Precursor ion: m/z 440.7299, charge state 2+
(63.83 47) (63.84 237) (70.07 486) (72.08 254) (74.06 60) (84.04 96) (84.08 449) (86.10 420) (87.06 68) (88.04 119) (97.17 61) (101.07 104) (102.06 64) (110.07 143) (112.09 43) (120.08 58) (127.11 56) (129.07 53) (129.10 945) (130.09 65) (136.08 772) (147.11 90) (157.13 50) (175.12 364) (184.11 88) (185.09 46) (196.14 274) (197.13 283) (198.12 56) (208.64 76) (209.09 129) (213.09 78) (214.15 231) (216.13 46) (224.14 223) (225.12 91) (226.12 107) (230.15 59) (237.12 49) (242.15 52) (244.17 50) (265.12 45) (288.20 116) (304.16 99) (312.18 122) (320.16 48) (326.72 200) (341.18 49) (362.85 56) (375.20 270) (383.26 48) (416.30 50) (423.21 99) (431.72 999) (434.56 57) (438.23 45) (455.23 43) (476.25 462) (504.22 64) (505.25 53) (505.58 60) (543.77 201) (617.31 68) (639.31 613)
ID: QLYTAER - 0.99
Precursor mass error: +0.2 ppm; Intensity explained: 47%; Cleavages seen: 5 of 6; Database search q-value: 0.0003
Assignments:
- 175.12: y1+
- 304.16: y2+
- 375.20: y3+
- 476.25: y4+
- 639.31: y5+
- 320.16: y5++
- 242.15: b2+
- 224.14: b2-H2O+
- 225.12: b2-NH3+
- 101.07: a1+
- 214.15: a2+
- 431.72: precursor-H2O++
- 237.12: int(YT-CO)
- 265.12: int(YT)
- 74.06: imm(T)
- 84.04: imm(E-H2O)
- 86.10: imm(L/I)
- 102.06: imm(E)
- 112.09: imm(R-NH3)
- 136.08: imm(Y)

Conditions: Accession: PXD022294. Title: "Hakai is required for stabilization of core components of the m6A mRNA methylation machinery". The sample was obtained from Drosophila melanogaster. Sample details: strain: S2R+; material: cells; genotype: control knockdown (lacZ dsRNA). The protease here was trypsin. Instrument: Q Exactive Plus; fragmentation: HCD.